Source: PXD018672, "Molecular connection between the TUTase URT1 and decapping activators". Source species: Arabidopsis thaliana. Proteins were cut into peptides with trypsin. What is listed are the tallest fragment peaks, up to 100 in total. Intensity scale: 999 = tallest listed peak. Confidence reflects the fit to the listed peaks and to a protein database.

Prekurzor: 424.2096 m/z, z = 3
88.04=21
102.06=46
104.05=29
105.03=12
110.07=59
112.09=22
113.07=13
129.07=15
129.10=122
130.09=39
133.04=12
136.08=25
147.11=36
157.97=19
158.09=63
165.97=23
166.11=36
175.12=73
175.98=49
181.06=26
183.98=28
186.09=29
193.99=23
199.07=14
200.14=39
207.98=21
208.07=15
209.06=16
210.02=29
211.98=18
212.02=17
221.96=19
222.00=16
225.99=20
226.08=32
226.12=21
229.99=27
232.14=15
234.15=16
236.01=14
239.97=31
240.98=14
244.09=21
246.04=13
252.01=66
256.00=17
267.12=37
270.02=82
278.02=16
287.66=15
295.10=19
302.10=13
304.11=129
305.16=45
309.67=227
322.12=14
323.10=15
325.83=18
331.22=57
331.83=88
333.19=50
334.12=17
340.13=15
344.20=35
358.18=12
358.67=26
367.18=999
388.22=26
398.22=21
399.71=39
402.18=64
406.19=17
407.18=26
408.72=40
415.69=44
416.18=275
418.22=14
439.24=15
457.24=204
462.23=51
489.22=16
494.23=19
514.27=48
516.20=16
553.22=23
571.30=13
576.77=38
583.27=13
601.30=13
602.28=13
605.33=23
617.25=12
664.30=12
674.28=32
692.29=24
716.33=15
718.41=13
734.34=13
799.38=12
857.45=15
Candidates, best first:
1. ENNPELAGDRR, 0.99
Formula: C50H83N19O20
Share of listed intensity explained: 18%
Bond coverage: 7 of 10
Ions assigned:
- 88.04: imm. D
- 102.06: a1
- 112.09: imm. R-NH3
- 158.09: y1-NH3
- 166.11: y2++
- 175.12: y1
- 226.08: b2-H2O
- 244.09: b2
- 287.66: y5++
- 305.16: y8+++
- 331.22: y2
- 340.13: b3-H2O
- 344.20: y6++
- 399.71: y7-H2O++
- 408.72: y7++
- 457.24: y8++
- 514.27: y9++